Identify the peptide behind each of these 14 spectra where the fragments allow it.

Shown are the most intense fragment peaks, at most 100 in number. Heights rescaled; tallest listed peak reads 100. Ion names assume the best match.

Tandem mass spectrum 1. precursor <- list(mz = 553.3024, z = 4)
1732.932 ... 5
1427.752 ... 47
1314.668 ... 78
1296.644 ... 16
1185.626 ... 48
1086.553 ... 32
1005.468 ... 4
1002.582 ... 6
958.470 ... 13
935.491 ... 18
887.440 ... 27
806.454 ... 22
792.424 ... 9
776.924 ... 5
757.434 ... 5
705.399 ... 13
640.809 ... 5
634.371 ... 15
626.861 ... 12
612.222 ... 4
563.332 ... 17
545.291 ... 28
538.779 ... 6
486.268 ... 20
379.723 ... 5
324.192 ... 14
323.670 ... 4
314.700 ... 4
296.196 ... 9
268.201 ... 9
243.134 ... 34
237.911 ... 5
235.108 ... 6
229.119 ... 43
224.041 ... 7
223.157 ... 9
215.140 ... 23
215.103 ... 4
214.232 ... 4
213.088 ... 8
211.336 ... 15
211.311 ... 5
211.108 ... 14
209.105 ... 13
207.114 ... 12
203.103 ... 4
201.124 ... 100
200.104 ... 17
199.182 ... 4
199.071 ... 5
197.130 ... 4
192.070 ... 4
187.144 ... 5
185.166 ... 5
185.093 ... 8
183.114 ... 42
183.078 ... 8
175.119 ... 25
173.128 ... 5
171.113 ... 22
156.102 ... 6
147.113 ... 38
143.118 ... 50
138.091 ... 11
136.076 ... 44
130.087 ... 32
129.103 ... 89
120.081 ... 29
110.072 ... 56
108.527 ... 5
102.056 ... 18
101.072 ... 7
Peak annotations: 129.103 y1-H2O | 110.072 immonium H | 147.113 y1 | 130.087 y1-NH3 | 120.081 immonium F | 545.291 b5 | 887.440 b8 | 958.470 b9 | 626.861 y10^2+ | 101.072 immonium Q | 1002.582 y8 | 776.924 y13^2+
ID: VRGMTLNDAHIFVRPDQIK [probable, 90%]
Elemental formula: C97H160N30O27S; Protein's organism: Bacillus subtilis; Order not fixed by the main ion series: V1-T5, N7-D8, H10-I11, F12-I18

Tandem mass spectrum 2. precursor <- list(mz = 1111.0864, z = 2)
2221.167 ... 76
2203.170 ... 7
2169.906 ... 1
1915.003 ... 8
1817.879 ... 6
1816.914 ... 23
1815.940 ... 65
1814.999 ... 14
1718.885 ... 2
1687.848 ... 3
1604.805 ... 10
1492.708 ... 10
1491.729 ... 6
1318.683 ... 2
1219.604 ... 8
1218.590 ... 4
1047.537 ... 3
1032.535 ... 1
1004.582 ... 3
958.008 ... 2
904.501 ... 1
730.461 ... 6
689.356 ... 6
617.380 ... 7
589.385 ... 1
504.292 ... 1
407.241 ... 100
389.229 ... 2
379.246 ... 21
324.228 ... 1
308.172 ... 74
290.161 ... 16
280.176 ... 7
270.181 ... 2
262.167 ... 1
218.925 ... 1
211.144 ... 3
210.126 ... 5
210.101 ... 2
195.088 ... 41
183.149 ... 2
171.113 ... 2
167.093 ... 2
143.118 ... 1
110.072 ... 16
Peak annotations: 407.241 b4 | 2221.167 precursor | 308.172 b3 | 195.088 b2 | 379.246 a4 | 290.161 b3-H2O | 110.072 immonium H | 1604.805 y14 | 617.380 b6 | 280.176 a3 | 730.461 b7 | 689.356 y6 | 1491.729 y13 | 1218.590 y11 | 211.144 PI internal | 389.229 b4-H2O | 171.113 GI internal | 270.181 GIV internal | 167.093 a2 | 183.149 PI-CO internal | 324.228 PII internal | 589.385 a6 | 504.292 b5 | 1032.535 y9 | 143.118 GI-CO internal | 904.501 b8
ID: HGIVPIIC[+71.0371]VGETLEEREAGK [probable, 90%]
Protein's organism: Bacillus subtilis

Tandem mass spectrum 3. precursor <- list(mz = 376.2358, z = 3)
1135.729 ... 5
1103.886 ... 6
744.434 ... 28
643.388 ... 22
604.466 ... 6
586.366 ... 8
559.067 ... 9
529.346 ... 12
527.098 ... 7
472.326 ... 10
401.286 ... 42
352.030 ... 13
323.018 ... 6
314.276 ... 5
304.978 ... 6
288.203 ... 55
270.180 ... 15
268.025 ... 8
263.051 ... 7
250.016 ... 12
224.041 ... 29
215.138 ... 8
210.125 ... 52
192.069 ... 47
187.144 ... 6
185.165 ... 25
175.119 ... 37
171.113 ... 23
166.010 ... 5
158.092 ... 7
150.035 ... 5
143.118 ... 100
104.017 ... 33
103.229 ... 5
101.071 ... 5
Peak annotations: 143.118 a2 | 288.203 y2 | 401.286 y3 | 175.119 y1 | 744.434 y8 | 171.113 b2 | 643.388 y7 | 270.180 b3 | 529.346 y5 | 472.326 y4 | 586.366 y6 | 215.138 LT internal | 158.092 y1-NH3 | 187.144 LT-CO internal
ID: GIVLTGGGALLR [secure, 99%]
Elemental formula: C50H91N15O14; Protein's organism: Bacillus subtilis; Order not fixed by the main ion series: G1-I2

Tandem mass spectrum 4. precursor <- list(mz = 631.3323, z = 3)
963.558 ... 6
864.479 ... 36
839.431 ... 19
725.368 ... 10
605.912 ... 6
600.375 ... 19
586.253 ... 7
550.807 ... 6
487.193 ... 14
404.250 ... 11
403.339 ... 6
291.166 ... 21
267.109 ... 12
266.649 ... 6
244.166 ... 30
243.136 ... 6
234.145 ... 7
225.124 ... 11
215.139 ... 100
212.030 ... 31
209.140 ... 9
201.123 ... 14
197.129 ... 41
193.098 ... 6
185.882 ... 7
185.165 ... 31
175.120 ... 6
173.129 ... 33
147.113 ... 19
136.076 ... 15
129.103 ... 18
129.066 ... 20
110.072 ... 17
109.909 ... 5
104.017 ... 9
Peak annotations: 215.139 a2 | 197.129 PV internal | 864.479 y8 | 173.129 IS-CO internal | 291.166 y3 | 600.375 y6 | 147.113 y1 | 129.103 y1-H2O | 110.072 immonium H | 136.076 immonium Y | 487.193 GYEH internal | 201.123 IS internal | 267.109 EH internal | 225.124 b2-H2O | 404.250 y4 | 725.368 y13^2+ | 234.145 y2 | 550.807 y10^2+ | 963.558 y9 | 243.136 b2
ID: EISLGYEHVYTPVLGSK [secure, 99%]
Elemental formula: C87H134N20O27; Protein's organism: Bacillus subtilis; Order not fixed by the main ion series: E1-I2, S3-L4, G5-E7, Y10-T11, P12-V13

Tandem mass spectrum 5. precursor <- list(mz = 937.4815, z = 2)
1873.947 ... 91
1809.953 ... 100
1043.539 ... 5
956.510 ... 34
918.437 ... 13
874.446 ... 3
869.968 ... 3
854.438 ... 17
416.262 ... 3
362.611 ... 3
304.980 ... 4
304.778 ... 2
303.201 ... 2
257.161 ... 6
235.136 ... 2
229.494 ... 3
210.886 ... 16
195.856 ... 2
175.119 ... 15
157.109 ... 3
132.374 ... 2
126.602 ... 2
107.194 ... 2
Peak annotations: 1873.947 precursor | 956.510 b10 | 854.438 y9-CH4SO | 175.119 y1 | 918.437 y9 | 257.161 y2-NH3 | 1043.539 b11 | 416.262 y4 | 157.109 y1-H2O
ID: RIGVLTSGGDSPGM(ox)NAAVR [uncertain, 60%]

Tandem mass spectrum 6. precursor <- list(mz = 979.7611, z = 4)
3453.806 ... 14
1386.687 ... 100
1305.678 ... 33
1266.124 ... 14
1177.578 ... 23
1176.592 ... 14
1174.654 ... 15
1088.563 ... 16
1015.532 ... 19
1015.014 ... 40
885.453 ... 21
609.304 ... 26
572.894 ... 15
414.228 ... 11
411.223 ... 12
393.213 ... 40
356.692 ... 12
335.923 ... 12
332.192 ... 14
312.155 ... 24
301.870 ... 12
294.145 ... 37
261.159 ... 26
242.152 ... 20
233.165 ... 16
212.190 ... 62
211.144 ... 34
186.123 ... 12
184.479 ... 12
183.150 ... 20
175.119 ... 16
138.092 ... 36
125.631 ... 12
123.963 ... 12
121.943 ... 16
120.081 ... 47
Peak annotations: 1386.687 y12 | 120.081 immonium F | 1015.014 b21^2+ | 1305.678 b26-NH3^2+ | 609.304 y6 | 885.453 y8 | 242.152 LGA internal | 1088.563 b22^2+ | 186.123 b2
ID: GKLGANAILGVSM[+15.9949]AC[+71.0371]ARAAADFLQIPLYQYLGGFNSK [uncertain, 60%]

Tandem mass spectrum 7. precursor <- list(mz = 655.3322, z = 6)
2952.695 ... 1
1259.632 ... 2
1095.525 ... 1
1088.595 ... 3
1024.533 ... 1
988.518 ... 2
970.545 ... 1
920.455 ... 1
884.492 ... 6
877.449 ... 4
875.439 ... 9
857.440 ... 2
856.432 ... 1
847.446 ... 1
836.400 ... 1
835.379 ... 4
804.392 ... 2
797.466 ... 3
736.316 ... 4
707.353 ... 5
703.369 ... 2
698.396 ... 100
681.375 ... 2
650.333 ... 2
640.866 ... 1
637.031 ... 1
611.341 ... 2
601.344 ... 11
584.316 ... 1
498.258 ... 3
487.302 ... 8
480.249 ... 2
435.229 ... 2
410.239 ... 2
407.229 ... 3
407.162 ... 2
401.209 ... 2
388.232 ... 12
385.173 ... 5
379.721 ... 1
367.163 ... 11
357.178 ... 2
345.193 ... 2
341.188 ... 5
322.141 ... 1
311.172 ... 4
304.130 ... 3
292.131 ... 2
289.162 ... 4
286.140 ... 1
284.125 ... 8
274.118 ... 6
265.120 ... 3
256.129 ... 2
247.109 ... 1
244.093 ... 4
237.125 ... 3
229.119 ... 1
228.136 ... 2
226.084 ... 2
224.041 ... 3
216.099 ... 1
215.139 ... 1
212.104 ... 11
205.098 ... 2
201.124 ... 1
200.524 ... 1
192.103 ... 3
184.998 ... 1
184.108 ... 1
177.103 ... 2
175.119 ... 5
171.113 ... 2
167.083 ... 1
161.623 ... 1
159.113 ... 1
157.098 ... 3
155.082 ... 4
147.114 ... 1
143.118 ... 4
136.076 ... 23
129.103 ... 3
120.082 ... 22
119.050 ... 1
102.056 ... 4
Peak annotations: 698.396 y6 | 136.076 immonium Y | 120.082 immonium F | 388.232 y3 | 601.344 y5 | 212.104 PN internal | 487.302 y4 | 284.125 PGE internal | 884.492 y8 | 274.118 GFS-H2O internal | 175.119 y1 | 385.173 PGET internal | 341.188 y6-NH3^2+ | 155.082 PG internal | 244.093 NE internal | 102.056 immonium E | 289.162 y2 | 736.316 b7 | 311.172 VPN internal | 835.379 b8 | 143.118 GL-CO internal | 407.229 a4 | 265.120 b2 | 237.125 a2 | 1088.595 y10 | 498.258 PGETI internal | 304.130 b3-H2O | 797.466 y7 | 357.178 INE internal | 435.229 b4 | 611.341 PGETII internal | 177.103 FG-CO internal | 256.129 SAP internal | 171.113 GL internal | 681.375 y6-NH3 | 226.084 NE-H2O internal | 228.136 IN internal | 410.239 VPNV internal | 292.131 GFS internal | 205.098 FG internal | 286.140 GID internal | 201.124 ID-CO internal | 1095.525 b22-NH3^2+ | 216.099 GAS internal | 229.119 ID internal | 215.139 TI internal | 322.141 b3 | 584.316 y5-NH3 | 184.108 PN-CO internal | 247.109 b2-H2O
ID: YTGLEGDVLGIDRFGASAPGETIINEYGFSVPNVVNR [probable, 90%]
Elemental formula: C175H268N46O57; Protein's organism: Bacillus subtilis; Order not fixed by the main ion series: Y1-T2, E5-D7, L9-Y27, G28-F29

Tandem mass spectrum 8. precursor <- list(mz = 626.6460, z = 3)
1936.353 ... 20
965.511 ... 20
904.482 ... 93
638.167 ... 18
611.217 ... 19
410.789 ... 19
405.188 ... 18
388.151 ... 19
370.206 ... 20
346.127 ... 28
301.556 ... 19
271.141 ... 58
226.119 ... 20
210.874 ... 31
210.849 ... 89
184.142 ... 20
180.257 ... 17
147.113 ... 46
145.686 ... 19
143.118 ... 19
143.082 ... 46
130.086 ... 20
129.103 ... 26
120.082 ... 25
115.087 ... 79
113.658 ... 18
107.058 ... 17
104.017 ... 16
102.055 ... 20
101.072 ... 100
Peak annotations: 101.072 immonium Q | 904.482 y8 | 115.087 a2 | 271.141 b3 | 143.082 b2 | 147.113 y1 | 346.127 SEE internal | 129.103 y1-H2O | 120.082 immonium F | 102.055 immonium E | 370.206 b4 | 130.086 y1-NH3
ID: AAQVSEEASTPQGFNTLK [probable, 90%]
Elemental formula: C80H128N22O30; Protein's organism: Bacillus subtilis; Order not fixed by the main ion series: S5-T10, P11-L17

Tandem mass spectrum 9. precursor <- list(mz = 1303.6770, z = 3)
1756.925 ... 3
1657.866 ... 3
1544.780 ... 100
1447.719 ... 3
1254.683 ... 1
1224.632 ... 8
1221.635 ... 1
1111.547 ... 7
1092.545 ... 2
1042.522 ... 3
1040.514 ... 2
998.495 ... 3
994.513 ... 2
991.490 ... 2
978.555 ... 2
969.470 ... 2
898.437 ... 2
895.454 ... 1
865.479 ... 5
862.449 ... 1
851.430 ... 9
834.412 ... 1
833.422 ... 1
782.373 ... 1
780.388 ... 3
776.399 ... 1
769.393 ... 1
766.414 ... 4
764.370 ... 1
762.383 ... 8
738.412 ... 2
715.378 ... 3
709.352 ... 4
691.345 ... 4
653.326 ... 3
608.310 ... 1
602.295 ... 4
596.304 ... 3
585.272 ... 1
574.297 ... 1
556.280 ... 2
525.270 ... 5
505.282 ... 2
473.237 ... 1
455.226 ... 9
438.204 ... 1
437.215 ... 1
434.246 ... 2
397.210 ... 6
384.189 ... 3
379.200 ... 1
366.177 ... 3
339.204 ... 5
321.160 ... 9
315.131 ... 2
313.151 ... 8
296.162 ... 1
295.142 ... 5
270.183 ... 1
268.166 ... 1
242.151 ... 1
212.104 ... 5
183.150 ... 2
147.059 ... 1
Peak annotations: 1544.780 y14 | 321.160 y2 | 455.226 PNTAA internal | 851.430 b9 | 762.383 b8-H2O | 313.151 TPN internal | 397.210 b4 | 339.204 PIQ internal | 295.142 TPN-H2O internal | 525.270 PIQGE internal | 212.104 PN internal | 602.295 PNTAAF internal | 691.345 b7-H2O | 709.352 b7 | 1447.719 y13 | 780.388 b8 | 1756.925 y16 | 1657.866 y15 | 384.189 PNTA internal | 998.495 b10 | 596.304 PIQGEA internal | 434.246 y3 | 315.131 QGE internal | 505.282 y4 | 834.412 b9-NH3 | 379.200 b4-H2O | 574.297 y10-NH3^2+ | 833.422 b9-H2O | 270.183 GIV internal | 242.151 IQ internal | 1221.635 y11 | 268.166 a3 | 296.162 b3 | 776.399 y7 | 608.310 b6
ID: [-17.0265]-QAITPNTAAFLFEPIQGEAGIVIPPEGFLQEAAAIC[+71.0371]K [probable, 90%]
Protein's organism: Bacillus subtilis

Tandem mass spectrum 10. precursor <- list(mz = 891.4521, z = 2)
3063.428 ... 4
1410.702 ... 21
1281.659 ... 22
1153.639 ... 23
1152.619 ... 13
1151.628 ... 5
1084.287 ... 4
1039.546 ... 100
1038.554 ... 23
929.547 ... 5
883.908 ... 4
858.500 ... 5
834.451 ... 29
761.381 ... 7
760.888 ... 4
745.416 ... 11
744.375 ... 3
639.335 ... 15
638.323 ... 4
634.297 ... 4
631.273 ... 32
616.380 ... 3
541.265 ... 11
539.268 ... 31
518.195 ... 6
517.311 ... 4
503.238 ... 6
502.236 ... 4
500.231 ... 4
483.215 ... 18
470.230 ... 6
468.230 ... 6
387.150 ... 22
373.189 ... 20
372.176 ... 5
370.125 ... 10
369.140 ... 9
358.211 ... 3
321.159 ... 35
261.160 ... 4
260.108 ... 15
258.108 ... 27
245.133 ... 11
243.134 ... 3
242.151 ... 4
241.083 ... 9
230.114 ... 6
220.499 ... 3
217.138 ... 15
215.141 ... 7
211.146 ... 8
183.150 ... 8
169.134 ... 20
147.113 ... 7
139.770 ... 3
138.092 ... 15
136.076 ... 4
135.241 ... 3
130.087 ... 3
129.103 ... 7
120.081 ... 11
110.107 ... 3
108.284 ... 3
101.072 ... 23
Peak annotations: 321.159 y2 | 631.273 b5 | 539.268 y4 | 834.451 y7 | 1038.554 y9 | 101.072 immonium Q | 387.150 QEE internal | 373.189 b3 | 217.138 a2 | 120.081 immonium F | 245.133 b2 | 369.140 QEE-H2O internal | 147.113 y1 | 129.103 y1-H2O | 468.230 y3 | 518.195 MQEE internal | 372.176 EEI internal | 1151.628 y10 | 502.236 b4 | 638.323 y5 | 760.888 y13-NH3^2+ | 130.087 y1-NH3
ID: LMQEEIFGPVVAFC[+71.0371]K [probable, 90%]
Protein's organism: Bacillus subtilis

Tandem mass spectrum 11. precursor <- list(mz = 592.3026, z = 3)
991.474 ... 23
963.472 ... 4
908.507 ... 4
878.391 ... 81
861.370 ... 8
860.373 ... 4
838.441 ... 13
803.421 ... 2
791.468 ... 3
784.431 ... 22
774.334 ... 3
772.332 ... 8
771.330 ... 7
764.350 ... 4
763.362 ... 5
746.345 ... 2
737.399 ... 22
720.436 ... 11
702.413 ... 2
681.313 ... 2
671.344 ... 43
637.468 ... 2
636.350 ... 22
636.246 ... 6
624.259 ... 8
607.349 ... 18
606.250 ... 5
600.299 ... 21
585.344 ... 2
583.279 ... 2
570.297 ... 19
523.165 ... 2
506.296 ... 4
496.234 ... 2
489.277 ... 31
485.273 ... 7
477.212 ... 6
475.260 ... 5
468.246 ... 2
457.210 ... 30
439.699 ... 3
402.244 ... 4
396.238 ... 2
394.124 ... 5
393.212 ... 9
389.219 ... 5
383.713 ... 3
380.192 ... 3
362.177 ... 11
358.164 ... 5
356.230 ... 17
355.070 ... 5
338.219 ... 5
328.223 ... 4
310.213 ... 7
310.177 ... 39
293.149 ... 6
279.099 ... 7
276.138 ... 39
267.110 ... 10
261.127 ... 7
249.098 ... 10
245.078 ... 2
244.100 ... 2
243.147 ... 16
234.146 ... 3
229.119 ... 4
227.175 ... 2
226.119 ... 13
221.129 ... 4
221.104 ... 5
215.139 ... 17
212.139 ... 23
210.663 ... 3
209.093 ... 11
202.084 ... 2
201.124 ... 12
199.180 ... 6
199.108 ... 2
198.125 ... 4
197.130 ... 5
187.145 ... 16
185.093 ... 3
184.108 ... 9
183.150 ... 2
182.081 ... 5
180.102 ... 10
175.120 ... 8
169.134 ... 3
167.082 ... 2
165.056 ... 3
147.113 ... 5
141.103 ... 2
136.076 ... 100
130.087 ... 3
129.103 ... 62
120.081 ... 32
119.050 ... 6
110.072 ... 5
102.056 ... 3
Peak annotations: 136.076 immonium Y | 878.391 b7 | 671.344 y5 | 310.177 y2 | 276.138 M(ox)K internal | 457.210 y3 | 991.474 b8 | 784.431 y6 | 600.299 b5 | 570.297 y4 | 607.349 y5-CH4SO | 215.139 LT internal | 356.230 b3 | 243.147 b2 | 187.145 LT-CO internal | 226.119 b2-NH3 | 201.124 DI-CO internal | 362.177 TLM(ox) internal | 393.212 y3-CH4SO | 861.370 b7-NH3 | 485.273 b4 | 310.213 ILT-H2O internal | 261.127 LM(ox) internal | 279.099 DY internal | 199.180 IL-CO internal | 293.149 y2-NH3 | 197.130 LT-H2O internal | 338.219 b3-H2O | 182.081 y1 | 763.362 b6 | 358.164 LED internal | 475.260 LTLM(ox) internal | 394.124 DYD internal | 328.223 ILT internal | 860.373 b7-H2O | 229.119 DI internal | 506.296 y4-CH4SO | 439.699 b7^2+ | 102.056 immonium E | 383.713 y6-H2O^2+ | 583.279 b5-NH3 | 245.078 ED internal | 227.175 IL internal | 523.165 EDYD internal | 468.246 b4-NH3
ID: NKLEDYDILTLM(ox)KY [secure, 99%]
Elemental formula: C80H127N17O26S; Protein's organism: Bacillus subtilis; Order not fixed by the main ion series: N1-K2

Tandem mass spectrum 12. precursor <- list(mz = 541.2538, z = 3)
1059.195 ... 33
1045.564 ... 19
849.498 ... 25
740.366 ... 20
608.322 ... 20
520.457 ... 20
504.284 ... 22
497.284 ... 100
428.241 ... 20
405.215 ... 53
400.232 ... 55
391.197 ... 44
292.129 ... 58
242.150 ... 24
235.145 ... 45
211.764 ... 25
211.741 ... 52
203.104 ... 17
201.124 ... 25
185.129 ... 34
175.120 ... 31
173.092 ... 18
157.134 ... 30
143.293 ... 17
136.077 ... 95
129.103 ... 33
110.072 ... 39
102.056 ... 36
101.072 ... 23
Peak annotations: 497.284 y5 | 400.232 y4 | 102.056 immonium E | 175.120 y1 | 101.072 immonium Q | 740.366 y7 | 608.322 y6-H2O | 173.092 b2
ID: TAMVFGQM(ox)NEPPGAR [uncertain, 60%]; TAM(ox)VFGQMNEPPGAR [outside chance, 30%]
The fragments leave the site open.
Protein's organism: Bacillus subtilis

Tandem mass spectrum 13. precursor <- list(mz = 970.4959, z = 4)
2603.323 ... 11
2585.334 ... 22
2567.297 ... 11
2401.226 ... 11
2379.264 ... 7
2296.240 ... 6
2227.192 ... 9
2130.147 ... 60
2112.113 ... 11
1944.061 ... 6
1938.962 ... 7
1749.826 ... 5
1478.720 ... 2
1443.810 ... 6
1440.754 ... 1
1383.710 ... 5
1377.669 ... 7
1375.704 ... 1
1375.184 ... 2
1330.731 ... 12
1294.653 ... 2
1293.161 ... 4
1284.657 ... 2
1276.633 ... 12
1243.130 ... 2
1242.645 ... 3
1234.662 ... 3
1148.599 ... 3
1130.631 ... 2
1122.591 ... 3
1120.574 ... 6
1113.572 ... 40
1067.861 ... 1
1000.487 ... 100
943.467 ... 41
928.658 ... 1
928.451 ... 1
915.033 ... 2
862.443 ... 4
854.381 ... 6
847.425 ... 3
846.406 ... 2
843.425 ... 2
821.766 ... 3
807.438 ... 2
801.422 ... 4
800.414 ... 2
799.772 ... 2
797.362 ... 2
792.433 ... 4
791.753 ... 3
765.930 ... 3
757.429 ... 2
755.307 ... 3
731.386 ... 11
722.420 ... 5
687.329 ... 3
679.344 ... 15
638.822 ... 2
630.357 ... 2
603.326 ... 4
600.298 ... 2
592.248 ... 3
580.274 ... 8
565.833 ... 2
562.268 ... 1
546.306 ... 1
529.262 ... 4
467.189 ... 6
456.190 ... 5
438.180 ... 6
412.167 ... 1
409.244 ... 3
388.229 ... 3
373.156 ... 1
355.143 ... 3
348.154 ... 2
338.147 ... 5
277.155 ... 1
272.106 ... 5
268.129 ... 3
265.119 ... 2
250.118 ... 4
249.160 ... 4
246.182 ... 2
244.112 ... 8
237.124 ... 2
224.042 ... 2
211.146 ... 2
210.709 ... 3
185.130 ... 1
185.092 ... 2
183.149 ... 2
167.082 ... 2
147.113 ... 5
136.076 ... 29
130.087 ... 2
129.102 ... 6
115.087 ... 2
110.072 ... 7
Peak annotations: 1000.487 y10 | 2130.147 b20 | 943.467 y9 | 1113.572 y11 | 136.076 immonium Y | 2585.334 b24-H2O | 679.344 b6 | 1330.731 b12 | 1276.633 y12 | 731.386 y7 | 2401.226 b22 | 2112.113 b20-H2O | 2603.323 b24 | 2227.192 b21 | 244.112 PC[+71.0371]-CO internal | 580.274 b5 | 1377.669 y13 | 110.072 immonium H | 129.102 y1-H2O | 467.189 b4 | 1443.810 b13 | 1944.061 b18 | 147.113 y1 | 338.147 b3 | 722.420 b13^2+ | 1749.826 y16 | 272.106 PC[+71.0371] internal | 1383.710 b25^2+ | 1293.161 b24-H2O^2+ | 249.160 YI-CO internal | 603.326 y5 | 765.930 b14^2+ | 409.244 y3 | 355.143 PC[+71.0371]T-H2O internal | 1242.645 b23-H2O^2+ | 183.149 PI-CO internal | 807.438 b7 | 265.119 TY internal | 237.124 TY-CO internal | 638.822 y12^2+ | 246.182 y2 | 630.357 b11^2+ | 1478.720 y14 | 846.406 y8 | 565.833 b10^2+ | 130.087 y1-NH3 | 211.146 PI internal | 1243.130 b23-NH3^2+ | 915.033 b17^2+ | 757.429 b14-NH3^2+ | 185.130 AI internal | 277.155 YI internal | 562.268 b5-H2O | 373.156 PC[+71.0371]T internal | 546.306 y4
ID: EAHELVKPILEAISAKVDGEPC[+71.0371]TTYIGPDGAGHYVK [probable, 90%]
Protein's organism: Bacillus subtilis

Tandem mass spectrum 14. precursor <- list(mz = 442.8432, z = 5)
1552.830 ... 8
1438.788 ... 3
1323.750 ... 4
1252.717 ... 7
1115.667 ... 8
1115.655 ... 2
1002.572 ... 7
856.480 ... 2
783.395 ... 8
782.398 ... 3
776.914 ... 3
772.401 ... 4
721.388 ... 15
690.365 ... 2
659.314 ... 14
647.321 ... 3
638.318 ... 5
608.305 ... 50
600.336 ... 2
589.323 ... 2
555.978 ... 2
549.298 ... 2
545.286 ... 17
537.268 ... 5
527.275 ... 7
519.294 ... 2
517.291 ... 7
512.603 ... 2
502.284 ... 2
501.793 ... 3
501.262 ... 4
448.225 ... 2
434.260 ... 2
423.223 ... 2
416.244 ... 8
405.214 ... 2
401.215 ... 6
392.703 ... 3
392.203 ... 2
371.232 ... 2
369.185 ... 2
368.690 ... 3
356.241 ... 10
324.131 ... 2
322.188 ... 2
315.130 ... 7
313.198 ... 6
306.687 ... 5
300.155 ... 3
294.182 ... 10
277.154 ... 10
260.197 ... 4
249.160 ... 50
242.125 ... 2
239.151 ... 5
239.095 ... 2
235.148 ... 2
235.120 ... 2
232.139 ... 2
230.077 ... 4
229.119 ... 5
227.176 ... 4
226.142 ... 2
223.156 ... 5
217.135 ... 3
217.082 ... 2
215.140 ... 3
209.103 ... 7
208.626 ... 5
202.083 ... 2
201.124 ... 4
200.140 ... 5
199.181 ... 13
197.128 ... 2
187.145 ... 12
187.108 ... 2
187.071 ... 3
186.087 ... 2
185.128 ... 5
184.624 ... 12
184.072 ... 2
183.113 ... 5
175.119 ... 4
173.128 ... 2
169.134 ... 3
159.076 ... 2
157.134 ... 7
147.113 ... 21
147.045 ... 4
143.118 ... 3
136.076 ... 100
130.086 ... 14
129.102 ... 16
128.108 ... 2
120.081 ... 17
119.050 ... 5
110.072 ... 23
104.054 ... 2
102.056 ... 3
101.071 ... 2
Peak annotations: 110.072 immonium H | 147.113 y1 | 120.081 b2-NH3^2+ | 545.286 b5 | 129.102 y1-H2O | 130.086 y1-NH3 | 1552.830 y13 | 517.291 a5 | 1002.572 y8 | 1252.717 y10 | 527.275 b5-H2O | 313.198 b3 | 239.151 b2-NH3 | 1323.750 y11 | 260.197 y2 | 501.793 y8^2+ | 776.914 y13^2+ | 1438.788 y12 | 555.978 y14^3+ | 371.232 y3-NH3 | 1115.655 y9 | 322.188 AHI internal | 101.071 immonium Q | 600.336 y5 | 324.131 DAH internal | 104.054 immonium M | 369.185 RPD internal
ID: VRGMTLNDAHIFVRPDQIK [secure, 99%]
Elemental formula: C97H160N30O27S; Protein's organism: Bacillus subtilis; Order not fixed by the main ion series: V1-G3, M4-T5, F12-R14, P15-Q17

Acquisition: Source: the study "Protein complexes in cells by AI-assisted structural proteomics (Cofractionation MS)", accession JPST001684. Taxonomy: Bacillus subtilis subsp. subtilis str. 168. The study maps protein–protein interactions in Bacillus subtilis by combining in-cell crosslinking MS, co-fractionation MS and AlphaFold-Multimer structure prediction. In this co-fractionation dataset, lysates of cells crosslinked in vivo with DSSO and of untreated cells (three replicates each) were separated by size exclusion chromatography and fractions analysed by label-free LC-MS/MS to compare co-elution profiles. The sample was digested using trypsin. Acquisition was done on Q Exactive.